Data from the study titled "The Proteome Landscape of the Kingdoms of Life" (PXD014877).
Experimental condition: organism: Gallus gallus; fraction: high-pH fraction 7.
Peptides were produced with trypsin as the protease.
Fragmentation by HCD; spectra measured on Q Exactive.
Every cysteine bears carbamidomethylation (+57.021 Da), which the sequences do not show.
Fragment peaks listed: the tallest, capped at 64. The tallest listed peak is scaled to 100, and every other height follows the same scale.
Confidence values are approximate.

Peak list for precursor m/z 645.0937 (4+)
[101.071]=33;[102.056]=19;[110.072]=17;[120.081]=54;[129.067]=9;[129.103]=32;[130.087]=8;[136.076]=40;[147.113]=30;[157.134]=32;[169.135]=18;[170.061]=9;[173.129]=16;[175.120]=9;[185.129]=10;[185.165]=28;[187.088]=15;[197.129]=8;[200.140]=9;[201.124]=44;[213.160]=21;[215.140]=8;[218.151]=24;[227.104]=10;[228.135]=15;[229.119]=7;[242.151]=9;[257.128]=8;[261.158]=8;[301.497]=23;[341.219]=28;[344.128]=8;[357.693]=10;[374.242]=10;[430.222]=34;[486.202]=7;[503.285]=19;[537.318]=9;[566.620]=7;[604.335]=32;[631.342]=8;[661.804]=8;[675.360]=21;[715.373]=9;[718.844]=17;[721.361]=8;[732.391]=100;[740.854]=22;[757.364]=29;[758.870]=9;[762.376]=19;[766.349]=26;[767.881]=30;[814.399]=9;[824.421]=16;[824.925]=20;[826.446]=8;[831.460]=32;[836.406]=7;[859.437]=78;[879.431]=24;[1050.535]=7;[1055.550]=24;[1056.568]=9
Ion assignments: 147.113 y1+ +K | 374.242 y3+ +NI | 503.285 y4+ +E | 604.335 y5+ +T | 732.391 y7+ +GA | 831.460 y8+ +V | 213.160 b2+ +VL | 341.219 b3+ +Q | 814.399 b7+ | 767.881 b13++ | 824.421 b14++ +L | 129.103 y1-H2O+ | 130.087 y1-NH3+ | 715.373 y7-NH3+ | 357.693 y7-H2O++ | 758.870 b13-H2O++ | 185.165 a2+ | 228.135 internal-VGA | 101.071 Q immonium | 102.056 E immonium | 110.072 H immonium | 824.925 b14++ iso1
Suggested sequence: VLQQETDIDNIHQLVVGATENIK
Est. probability: 99%
Modified residues: none; Formula: C111H185N31O39; Calculated monoisotopic mass: 2576.3446 Da; Error: +0.4 ppm; Explained intensity: 41%; Bonds covered: 11 of 22; From protein: Syntaxin-18 (STX18, A0A8V0Y2U5); Location: 280-302; Neutral mass: 2576.346 Da; Stretches of unproven order: V1-L2, Q4-D7, I8-Q13, G17-A18, N21-I22
Probable co-eluting peptide: VDYIM[Oxidation]QLPVPMDAALNK (3+, m/z 645.33): 261.158 y2+ | 631.342 y6+ | 766.349 b6+ | 859.437 y8+ | 879.431 b7+